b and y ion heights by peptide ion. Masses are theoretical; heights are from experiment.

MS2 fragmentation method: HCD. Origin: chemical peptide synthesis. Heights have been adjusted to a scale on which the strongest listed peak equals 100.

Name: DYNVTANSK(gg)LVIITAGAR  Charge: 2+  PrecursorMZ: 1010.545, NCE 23
1545.827 33 = b13, 1528.881 100 = y14, 1432.743 43 = b12, 1427.833 56 = y13, 1356.796 57 = y12
1242.753 50 = y11, 913.583 47 = y9, 871.500 35 = y16++, 865.369 28 = b8, 814.478 39 = y15++
800.499 35 = y8, 764.944 58 = y14++, 701.430 73 = y7, 593.257 32 = b5, 588.346 66 = y6
492.209 52 = b4, 475.262 69 = y5, 393.140 37 = b3, 374.215 32 = y4, 303.178 29 = y3

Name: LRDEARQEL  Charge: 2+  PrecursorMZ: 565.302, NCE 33
860.411 19 = y7, 745.384 9 = y6, 741.400 3 = b6, 616.341 11 = y5, 585.299 4 = b5
545.304 2 = y4, 514.262 10 = b4, 508.760 100 = y8++, 499.754 11 = b8++, 435.233 4 = b7++
385.219 6 = b3, 371.204 12 = b6++, 270.192 4 = b2, 132.102 3 = y1

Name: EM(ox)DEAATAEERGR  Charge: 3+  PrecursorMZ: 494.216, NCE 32
818.411 1 = y7, 717.364 1 = y6, 676.299 4 = y12++, 602.781 100 = y11++, 545.268 38 = y10++
517.284 2 = y4, 480.746 72 = y9++, 445.228 47 = y8++, 409.709 21 = y7++, 388.242 2 = y3
359.186 7 = y6++, 323.667 1 = y5++, 277.085 3 = b2, 259.146 7 = y4++, 232.140 1 = y2
194.624 2 = y3++, 175.119 2 = y1

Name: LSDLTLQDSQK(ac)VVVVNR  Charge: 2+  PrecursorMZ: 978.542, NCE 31
1527.849 39 = y13, 1426.801 54 = y12, 1313.717 100 = y11, 1271.648 4 = b11, 1185.659 99 = y10
1070.632 60 = y9, 983.600 17 = y8, 973.484 3 = b9, 855.541 27 = y7, 771.425 3 = b7
685.436 33 = y6, 643.366 8 = b6, 586.367 57 = y5, 530.282 17 = b5, 487.299 71 = y4
429.234 11 = b4, 388.230 62 = y3, 316.150 51 = b3, 289.162 37 = y2, 201.123 10 = b2
175.119 13 = y1

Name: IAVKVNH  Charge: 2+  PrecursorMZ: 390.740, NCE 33
667.389 73 = y6, 625.403 3 = b6, 596.352 62 = y5, 511.360 4 = b5, 497.283 92 = y4
369.188 70 = y3, 334.198 50 = y6++, 298.679 28 = y5++, 270.120 100 = y2, 249.145 22 = y4++
185.128 72 = b2, 156.077 85 = y1

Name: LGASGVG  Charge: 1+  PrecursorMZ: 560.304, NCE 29
485.272 100 = b6, 447.220 3 = y6, 390.198 8 = y5, 386.203 31 = b5, 329.182 20 = b4
319.161 21 = y4, 242.150 7 = b3, 175.108 4 = y2, 171.113 5 = b2

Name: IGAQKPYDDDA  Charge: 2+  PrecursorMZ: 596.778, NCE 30
1103.500 14 = b10, 1079.464 100 = y10, 1022.443 32 = y9, 988.473 17 = b9, 951.405 14 = y8
873.446 14 = b8, 823.347 47 = y7, 758.420 14 = b7, 695.252 81 = y6, 552.254 37 = b10++
498.303 17 = b5, 494.740 12 = b9++, 370.208 27 = b4, 320.109 7 = y3, 242.150 27 = b3
205.082 35 = y2, 171.113 73 = b2

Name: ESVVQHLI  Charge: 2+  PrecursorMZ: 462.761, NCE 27
795.472 11 = y7, 793.420 4 = b7, 708.440 29 = y6, 680.336 3 = b6, 609.372 100 = y5
510.303 63 = y4, 397.214 12 = b7++, 382.245 60 = y3, 354.724 10 = y6++, 316.150 8 = b3
305.190 35 = y5++, 245.186 7 = y2, 217.082 19 = b2, 132.102 21 = y1

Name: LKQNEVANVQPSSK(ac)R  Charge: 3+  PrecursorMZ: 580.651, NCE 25
1124.606 7 = b10, 996.547 10 = b9, 897.479 18 = b8, 843.468 1 = y7, 783.436 6 = b7
744.400 14 = y6, 712.399 5 = b6, 616.341 100 = y5, 613.330 3 = b5, 562.807 9 = b10++
519.289 3 = y4, 498.777 18 = b9++, 484.288 1 = b4, 449.243 11 = b8++, 432.257 1 = y3
422.238 2 = y7++, 372.704 2 = y6++, 308.674 22 = y5++, 242.186 2 = b2

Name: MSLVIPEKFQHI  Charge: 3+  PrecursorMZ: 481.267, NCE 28
1110.631 4 = y9, 1011.562 12 = y8, 898.478 100 = y7, 801.425 5 = y6, 672.383 8 = y5
655.877 37 = y11++, 612.361 14 = y10++, 555.819 8 = y9++, 544.288 7 = y4, 506.285 30 = y8++
449.743 82 = y7++, 431.232 3 = b4, 397.219 3 = y3, 336.695 1 = y5++, 332.164 5 = b3
269.161 11 = y2, 219.080 16 = b2, 132.102 3 = y1

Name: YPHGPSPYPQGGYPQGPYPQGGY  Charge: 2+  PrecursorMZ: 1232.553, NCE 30
1943.871 4 = b18, 1683.755 6 = b16, 1626.734 6 = b15, 1565.702 2 = y15, 1498.675 1 = b14
1401.622 24 = b13, 1238.559 5 = b12, 1226.548 1 = y11, 1181.537 3 = b11, 1124.516 6 = b10
1113.506 5 = b21++, 1084.995 2 = b20++, 1063.484 30 = y10, 972.439 3 = b18++, 966.432 2 = y9
899.405 17 = b8, 842.381 2 = b16++, 838.373 18 = y8, 781.352 8 = y7, 736.341 2 = b7
701.315 1 = b13++, 684.299 4 = y6, 639.289 9 = b6, 521.235 100 = y5, 424.183 5 = y4
398.182 3 = b3, 261.123 2 = b2